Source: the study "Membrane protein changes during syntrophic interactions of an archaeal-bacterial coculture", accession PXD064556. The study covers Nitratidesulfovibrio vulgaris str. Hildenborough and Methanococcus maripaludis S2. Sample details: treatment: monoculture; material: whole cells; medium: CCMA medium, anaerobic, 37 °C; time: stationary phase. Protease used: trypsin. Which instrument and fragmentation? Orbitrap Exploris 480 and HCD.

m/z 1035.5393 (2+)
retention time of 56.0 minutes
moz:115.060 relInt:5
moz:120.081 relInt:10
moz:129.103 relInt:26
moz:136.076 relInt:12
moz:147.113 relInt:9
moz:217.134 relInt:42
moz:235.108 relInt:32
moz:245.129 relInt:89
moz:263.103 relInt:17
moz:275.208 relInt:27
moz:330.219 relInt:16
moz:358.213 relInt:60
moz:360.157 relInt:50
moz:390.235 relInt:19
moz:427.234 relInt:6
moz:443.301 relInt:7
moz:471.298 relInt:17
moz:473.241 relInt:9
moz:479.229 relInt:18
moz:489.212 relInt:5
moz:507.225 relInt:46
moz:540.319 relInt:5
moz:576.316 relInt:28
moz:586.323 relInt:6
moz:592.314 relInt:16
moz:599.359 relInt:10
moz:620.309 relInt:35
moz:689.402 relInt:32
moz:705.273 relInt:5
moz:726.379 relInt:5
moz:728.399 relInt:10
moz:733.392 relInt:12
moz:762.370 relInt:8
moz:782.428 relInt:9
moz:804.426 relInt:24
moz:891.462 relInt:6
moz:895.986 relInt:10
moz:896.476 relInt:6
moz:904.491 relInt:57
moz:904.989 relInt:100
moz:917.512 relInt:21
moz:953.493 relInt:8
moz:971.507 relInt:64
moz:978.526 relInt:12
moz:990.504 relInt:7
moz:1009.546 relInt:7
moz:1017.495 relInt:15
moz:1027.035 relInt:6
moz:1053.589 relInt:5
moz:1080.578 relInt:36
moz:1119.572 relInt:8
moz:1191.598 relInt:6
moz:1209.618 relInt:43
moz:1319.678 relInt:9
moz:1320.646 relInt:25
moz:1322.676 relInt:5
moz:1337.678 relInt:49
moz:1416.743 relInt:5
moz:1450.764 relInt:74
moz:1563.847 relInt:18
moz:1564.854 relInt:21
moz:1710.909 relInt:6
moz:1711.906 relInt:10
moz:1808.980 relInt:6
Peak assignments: y1 = 147.113, y2 = 275.208, y3 = 390.235, y4 = 576.316, y5 = 689.402, y6 = 804.426, y7 = 917.512, y8 = 1080.578, y9 = 1209.618, y10 = 1337.678, y11 = 1450.764, y12 = 1563.847, y12++ = 782.428, y13 = 1710.909, y14++ = 904.491, b2 = 263.103, b3 = 360.157, b4 = 507.225, b5 = 620.309, b6 = 733.392, b8 = 990.504, y1-H2O = 129.103, y9-H2O = 1191.598, y10-H2O = 1319.678, y10-NH3 = 1320.646, b4-H2O = 489.212, a2 = 235.108, a4 = 479.229, a5 = 592.314, internal-FP-CO = 217.134, internal-FP = 245.129, internal-PFI = 358.213, internal-PFIL = 471.298, internal-PFILQ = 599.359, internal-PFILQE = 728.399, Imm-F = 120.081, Imm-Y = 136.076, y14++ isotope = 904.989, y12 isotope = 1564.854, y13 isotope = 1711.906
Proposed sequence: DFPFILQEYLDLWDKK, 99%
Modified residues: none
Chemical formula: C101H144N20O27
Calculated monoisotopic mass: 2069.0510 Da
Mass error: +6.3 ppm
Matched intensity: 83%
Bond coverage: 14 of 15
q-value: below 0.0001
Protein match: RNA-free ribonuclease P (MMP1472, Q6LX80)
Residues: 208-223
Observed mass: 2069.064 Da
Residues whose order the peaks leave open: D1-F2